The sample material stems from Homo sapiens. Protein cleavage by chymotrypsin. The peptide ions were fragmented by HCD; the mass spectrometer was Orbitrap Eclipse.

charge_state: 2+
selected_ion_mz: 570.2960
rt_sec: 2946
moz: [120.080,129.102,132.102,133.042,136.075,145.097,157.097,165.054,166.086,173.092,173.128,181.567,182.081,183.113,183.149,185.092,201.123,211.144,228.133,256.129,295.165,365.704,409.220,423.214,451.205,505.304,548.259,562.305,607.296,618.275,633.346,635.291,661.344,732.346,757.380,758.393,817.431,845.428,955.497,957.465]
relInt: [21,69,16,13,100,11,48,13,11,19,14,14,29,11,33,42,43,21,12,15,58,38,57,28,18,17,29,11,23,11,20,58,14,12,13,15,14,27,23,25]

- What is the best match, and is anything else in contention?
  SPAQNHPIYL, 99%

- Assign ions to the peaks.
  y1+ (132.102), Imm-Y (136.075), a2+ (157.097), internal PI-CO (183.149), b2+ (185.092), internal PI (211.144), a3+ (228.133), b3+ (256.129), y2+ (295.165), b8++ (423.214), internal AQNH (451.205), y4+ (505.304), internal PAQNH (548.259), a6+ (607.296), b6+ (635.291), b7+ (732.346), a8+ (817.431), b8+ (845.428), y8+ (955.497)

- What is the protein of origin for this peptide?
  Protein transport protein Sec31A (SEC31A, O94979), residues 15 to 24.

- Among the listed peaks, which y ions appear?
  y1, y2, y4 and y8.

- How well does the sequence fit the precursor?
  The error is +0.3 ppm, given a calculated m/z of 570.2958.

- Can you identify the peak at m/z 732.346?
  The peak at m/z 732.346 is b7+: the first 7 residues (SPAQNHP), charge 1+.